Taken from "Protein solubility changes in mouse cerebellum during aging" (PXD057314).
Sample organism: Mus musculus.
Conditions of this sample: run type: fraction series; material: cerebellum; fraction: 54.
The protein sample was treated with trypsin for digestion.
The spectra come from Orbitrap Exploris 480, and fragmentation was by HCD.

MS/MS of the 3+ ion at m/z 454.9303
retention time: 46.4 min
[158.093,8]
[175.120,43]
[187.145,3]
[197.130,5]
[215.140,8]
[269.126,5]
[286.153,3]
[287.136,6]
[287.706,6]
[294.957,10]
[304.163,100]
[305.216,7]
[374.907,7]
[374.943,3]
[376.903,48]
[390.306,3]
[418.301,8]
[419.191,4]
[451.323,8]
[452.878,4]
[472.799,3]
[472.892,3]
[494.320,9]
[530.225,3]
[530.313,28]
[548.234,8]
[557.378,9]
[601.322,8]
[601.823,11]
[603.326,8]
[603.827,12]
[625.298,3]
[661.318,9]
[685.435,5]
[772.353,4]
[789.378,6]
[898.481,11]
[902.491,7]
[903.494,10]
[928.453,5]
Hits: {"(+304.21)-LRQLEDER": "99%"}
Precursor error: +7.5 ppm | Explained intensity: 59% | Bond coverage: 7 of 7 | Taxon: Mus musculus | Measured neutral mass: 1361.769 Da | Stretches of unproven order: none
Marked peaks: 158.09 y1-NH3; 175.12 y1; 286.15 y2-H2O; 287.14 y2-NH3; 287.71 b2²⁺; 304.16 y2; 305.22 whole tag; 390.31 a1; 418.30 b1; 419.19 y3; 472.80 b5²⁺; 530.23 y4-H2O; 530.31 b6²⁺; 548.23 y4; 557.38 b2-NH3; 661.32 y5; 685.44 b3-NH3; 772.35 y6-NH3; 789.38 y6; 928.45 y7-NH3